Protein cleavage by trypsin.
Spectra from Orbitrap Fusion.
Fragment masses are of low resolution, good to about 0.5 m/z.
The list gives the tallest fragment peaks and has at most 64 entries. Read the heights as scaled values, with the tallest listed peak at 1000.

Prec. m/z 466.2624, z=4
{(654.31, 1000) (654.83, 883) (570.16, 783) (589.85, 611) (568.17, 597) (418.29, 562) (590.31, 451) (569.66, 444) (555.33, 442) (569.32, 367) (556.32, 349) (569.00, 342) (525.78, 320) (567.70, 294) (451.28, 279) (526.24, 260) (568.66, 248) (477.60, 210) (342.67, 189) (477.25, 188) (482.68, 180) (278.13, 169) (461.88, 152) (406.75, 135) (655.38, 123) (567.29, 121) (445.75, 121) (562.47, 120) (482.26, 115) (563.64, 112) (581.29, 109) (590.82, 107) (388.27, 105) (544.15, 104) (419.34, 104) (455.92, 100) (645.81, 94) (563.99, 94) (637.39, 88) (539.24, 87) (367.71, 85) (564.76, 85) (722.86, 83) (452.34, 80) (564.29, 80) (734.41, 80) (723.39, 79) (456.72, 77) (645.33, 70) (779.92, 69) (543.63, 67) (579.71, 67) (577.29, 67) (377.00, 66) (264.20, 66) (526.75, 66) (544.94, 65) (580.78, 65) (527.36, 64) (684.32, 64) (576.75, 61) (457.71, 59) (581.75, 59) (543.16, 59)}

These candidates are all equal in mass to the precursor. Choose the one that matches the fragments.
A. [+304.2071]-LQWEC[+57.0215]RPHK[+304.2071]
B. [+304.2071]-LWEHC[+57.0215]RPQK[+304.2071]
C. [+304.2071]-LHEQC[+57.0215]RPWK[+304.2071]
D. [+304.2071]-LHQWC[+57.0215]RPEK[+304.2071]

[+304.2071]-LHEQC[+57.0215]RPWK[+304.2071], listed as C. Compare the matched b and y ions: 5 for A, 7 for B, 18 for C and 10 for D.

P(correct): 0.99
Assignments: 451.28 = y1 +K[+304.2071], 637.39 = y2 +W, 734.41 = y3 +P, 445.75 = y4++ +R, 525.78 = y5++ +C[+57.0215], 589.85 = y6++ +Q, 654.31 = y7++ +E, 722.86 = y8++ +H, 418.29 = b1 +[+304.2071]-L, 555.33 = b2 +H, 278.13 = b2++, 684.32 = b3 +E, 342.67 = b3++, 406.75 = b4++ +Q, 461.88 = p-H2O++++, 419.34 = b1 iso1, 452.34 = y1 iso1